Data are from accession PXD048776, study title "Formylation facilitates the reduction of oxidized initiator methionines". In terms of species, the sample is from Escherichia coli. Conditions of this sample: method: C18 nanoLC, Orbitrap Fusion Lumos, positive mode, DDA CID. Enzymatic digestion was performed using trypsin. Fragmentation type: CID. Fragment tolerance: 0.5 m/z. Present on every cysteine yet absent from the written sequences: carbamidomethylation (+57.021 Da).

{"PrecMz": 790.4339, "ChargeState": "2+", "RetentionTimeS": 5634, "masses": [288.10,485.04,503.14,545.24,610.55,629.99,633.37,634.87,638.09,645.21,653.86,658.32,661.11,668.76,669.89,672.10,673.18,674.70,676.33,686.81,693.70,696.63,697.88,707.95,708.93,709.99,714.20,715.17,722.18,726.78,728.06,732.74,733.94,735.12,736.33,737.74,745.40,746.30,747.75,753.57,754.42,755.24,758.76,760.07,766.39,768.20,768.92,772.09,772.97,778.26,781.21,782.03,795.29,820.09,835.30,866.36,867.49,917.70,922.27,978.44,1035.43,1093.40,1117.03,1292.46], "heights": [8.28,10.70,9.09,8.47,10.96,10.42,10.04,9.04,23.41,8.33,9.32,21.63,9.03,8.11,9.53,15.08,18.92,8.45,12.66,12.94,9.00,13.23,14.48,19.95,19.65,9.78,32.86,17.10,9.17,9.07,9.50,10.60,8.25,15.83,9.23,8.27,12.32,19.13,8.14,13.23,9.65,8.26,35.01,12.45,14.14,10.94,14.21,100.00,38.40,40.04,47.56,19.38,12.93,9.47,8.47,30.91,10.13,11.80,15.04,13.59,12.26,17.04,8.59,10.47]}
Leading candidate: [-17.0265]-QYLVNLAHLQEIR
Match confidence: confident
Mods: cyclisation to pyroglutamate on the N-terminus | Molecular formula: C72H114N20O20 | Monoisotopic mass: 1578.8518 Da | Error: +0.9 ppm | Share of listed intensity explained: 29% | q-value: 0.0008 | Protein match: Transcriptional regulatory protein BtsR (btsR, P0DUE6) | Neutral mass: 1578.853 Da | Residues whose order the peaks leave open: Q1-V4, N5-L6, Q10-E11, I12-R13
Peak labels: 288.10 y(2) | 545.24 y(4) | 658.32 y(5) | 714.20 b(6) | 715.17 b(6) isotope | 768.20 b(7)-NH3 | 778.26 y(6)-NH3 | 781.21 parent-H2O++ | 795.29 y(6) | 866.36 y(7) | 867.49 y(7) isotope | 922.27 b(8) | 1035.43 b(9) | 1093.40 y(9) | 1292.46 b(11)